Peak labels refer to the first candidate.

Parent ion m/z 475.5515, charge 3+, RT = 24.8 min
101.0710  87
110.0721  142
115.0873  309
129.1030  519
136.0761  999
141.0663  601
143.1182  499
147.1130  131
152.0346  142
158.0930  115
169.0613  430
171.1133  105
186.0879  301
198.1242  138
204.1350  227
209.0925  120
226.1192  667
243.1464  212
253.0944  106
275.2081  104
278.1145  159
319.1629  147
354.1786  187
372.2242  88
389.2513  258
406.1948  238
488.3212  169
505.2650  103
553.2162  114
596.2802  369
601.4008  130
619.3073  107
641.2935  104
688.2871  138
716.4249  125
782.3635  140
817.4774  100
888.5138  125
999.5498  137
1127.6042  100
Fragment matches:
* 110.0721 = imm H
* 136.0761 = imm Y
* 158.0930 = y1-NH3
* 553.2162 = b4
* 596.2802 = y5
Rank 1: YHHDYIGYNSR
Estimated confidence: possible, 60%
Lower-ranked matches: something unlisted - possible, 40%
Neutral mass: 1423.633 Da
Probable co-eluting peptide: ANPQQATDLVNKK (3+, m/z 476.26): y1 147.1130, b2 186.0879, y2 275.2081, y3 389.2513, y4 488.3212, y5 601.4008, y6 716.4249, y7 817.4774, y8 888.5138

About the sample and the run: Sample details: material: cell pellet. Proteolytic enzyme: trypsin. Instrument used: Q Exactive.